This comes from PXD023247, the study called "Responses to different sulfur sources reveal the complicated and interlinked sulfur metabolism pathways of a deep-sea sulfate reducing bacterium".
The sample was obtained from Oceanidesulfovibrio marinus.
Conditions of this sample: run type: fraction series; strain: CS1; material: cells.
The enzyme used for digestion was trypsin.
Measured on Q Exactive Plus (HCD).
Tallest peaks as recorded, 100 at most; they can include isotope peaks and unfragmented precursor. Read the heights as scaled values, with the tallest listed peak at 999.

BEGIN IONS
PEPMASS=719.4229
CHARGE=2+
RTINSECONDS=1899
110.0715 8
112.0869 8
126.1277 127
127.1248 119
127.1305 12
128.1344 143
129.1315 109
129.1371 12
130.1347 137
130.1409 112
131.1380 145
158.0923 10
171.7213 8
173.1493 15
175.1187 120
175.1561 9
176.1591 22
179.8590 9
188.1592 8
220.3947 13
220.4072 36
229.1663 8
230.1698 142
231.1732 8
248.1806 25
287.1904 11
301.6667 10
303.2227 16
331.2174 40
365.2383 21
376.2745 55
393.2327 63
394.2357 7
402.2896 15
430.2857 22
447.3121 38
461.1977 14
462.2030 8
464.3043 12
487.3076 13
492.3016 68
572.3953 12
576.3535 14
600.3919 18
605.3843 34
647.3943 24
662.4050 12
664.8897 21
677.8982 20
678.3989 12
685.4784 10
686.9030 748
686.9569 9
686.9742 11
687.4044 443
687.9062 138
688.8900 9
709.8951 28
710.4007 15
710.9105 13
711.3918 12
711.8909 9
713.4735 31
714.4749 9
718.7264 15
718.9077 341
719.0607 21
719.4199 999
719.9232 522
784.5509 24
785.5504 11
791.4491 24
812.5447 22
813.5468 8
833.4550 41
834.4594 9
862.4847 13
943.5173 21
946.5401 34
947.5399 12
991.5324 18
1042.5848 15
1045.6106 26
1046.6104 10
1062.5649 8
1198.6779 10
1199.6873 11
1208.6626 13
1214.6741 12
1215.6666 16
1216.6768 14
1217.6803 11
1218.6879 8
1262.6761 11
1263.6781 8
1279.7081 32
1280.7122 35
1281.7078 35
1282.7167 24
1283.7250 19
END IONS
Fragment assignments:
tag reporter 126.1277
tag reporter 127.1248
tag reporter 127.1305
tag reporter 128.1344
tag reporter 129.1315
tag reporter 129.1371
tag reporter 130.1347
tag reporter 130.1409
tag reporter 131.1380
tag ion 230.1698
tag ion M+1 231.1732
a1 365.2383
y1 376.2745
b1 393.2327
b1 M+1 394.2357
y2-NH3 430.2857
y2 447.3121
a2 464.3043
b2 492.3016
y3 576.3535
b3 605.3843
y4 647.3943
b4 662.4050
precursor²⁺ 719.4199
precursor²⁺ M+1 719.9232
b5 791.4491
y6 833.4550
y6 M+1 834.4594
b6 862.4847
y7 946.5401
y7 M+1 947.5399
b7 991.5324
y8 1045.6106
y8 M+1 1046.6104
b8 1062.5649
Top candidate: [TMT6plex]-YVLGEAEAK[TMT6plex], probability 0.99
PTMs: a TMT 6/10/11-plex tag on the N-terminus and a TMT 6/10/11-plex tag on K9
Calculated monoisotopic mass: 1436.8281 Da
Cleavages seen: 8 of 8
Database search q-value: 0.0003
Observed mass: 1436.831 Da
Peptide ends: one end was not made by the enzyme
Stretches of unproven order: none